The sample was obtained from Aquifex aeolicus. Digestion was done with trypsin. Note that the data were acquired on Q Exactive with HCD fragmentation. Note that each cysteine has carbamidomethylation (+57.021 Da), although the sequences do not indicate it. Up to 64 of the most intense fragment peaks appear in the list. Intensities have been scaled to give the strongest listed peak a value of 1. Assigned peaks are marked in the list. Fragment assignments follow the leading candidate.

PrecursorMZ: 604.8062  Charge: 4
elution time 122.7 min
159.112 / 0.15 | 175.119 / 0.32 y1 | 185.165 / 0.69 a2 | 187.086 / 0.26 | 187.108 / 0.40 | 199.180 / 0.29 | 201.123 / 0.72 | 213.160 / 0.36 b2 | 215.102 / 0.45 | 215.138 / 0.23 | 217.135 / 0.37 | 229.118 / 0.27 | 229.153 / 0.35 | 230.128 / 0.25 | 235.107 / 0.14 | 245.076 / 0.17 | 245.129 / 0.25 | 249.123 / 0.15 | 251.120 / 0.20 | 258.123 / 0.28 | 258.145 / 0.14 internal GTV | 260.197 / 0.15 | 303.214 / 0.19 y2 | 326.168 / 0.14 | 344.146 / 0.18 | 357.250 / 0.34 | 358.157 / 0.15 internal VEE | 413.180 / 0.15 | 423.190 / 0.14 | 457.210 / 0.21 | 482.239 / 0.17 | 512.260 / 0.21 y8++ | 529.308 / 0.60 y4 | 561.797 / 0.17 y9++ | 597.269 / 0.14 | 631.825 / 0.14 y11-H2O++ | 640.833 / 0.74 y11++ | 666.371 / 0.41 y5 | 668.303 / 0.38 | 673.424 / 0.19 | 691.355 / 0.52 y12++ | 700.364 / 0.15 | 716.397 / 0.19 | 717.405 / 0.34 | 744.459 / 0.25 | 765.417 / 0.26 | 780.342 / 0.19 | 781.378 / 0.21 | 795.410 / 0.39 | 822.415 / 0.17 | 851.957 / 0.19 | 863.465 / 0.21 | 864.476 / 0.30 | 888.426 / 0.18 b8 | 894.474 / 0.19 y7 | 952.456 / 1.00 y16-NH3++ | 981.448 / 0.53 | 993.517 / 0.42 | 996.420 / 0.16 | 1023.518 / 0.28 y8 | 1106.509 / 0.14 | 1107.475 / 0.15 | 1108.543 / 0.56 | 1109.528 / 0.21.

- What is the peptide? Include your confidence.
  VIEGPFMNFTGTVEEVHPEKR 99%

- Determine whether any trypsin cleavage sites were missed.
  After K20; 1 in total.

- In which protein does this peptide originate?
  Transcription termination/antitermination protein NusG (nusG, O67757), residues 203 to 223.

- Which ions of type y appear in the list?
  y1, y2, y4, y5, y7, y8, y9, y11 and y12.